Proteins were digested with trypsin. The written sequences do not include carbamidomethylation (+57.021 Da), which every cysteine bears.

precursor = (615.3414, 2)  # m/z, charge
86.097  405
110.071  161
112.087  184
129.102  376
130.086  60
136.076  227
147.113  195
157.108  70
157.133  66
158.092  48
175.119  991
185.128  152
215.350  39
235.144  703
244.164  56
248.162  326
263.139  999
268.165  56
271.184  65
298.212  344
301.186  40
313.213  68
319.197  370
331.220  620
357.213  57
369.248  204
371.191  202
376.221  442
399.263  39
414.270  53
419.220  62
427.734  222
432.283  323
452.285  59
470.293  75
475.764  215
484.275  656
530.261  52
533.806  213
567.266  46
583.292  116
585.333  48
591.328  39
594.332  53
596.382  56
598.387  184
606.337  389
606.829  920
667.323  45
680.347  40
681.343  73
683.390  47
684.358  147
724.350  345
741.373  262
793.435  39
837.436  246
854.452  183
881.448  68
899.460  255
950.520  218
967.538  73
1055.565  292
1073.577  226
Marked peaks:
m/z 175.119: y1
m/z 331.220: y2
m/z 684.358: y5
m/z 741.373: y6
m/z 371.191: y6++
m/z 854.452: y7
m/z 427.734: y7++
m/z 967.538: y8
m/z 484.275: y8++
m/z 533.806: y9++
m/z 263.139: b2
m/z 376.221: b3
m/z 683.390: b6
m/z 899.460: b8
m/z 1055.565: b9
m/z 157.108: y1-H2O
m/z 158.092: y1-NH3
m/z 530.261: y4-NH3
m/z 667.323: y5-NH3
m/z 724.350: y6-NH3
m/z 837.436: y7-NH3
m/z 419.220: y7-NH3++
m/z 950.520: y8-NH3
m/z 475.764: y8-NH3++
m/z 881.448: b8-H2O
m/z 235.144: a2
m/z 606.337: precursor-H2O++
m/z 606.829: precursor-NH3++
m/z 86.097: immonium L/I
m/z 110.071: immonium H
m/z 112.087: immonium R-NH3
m/z 136.076: immonium Y
Best candidate: YVIIGHSERR (prob. 0.50); or YVILGHSERR (prob. 0.50)
I/L variants: identical fragment masses.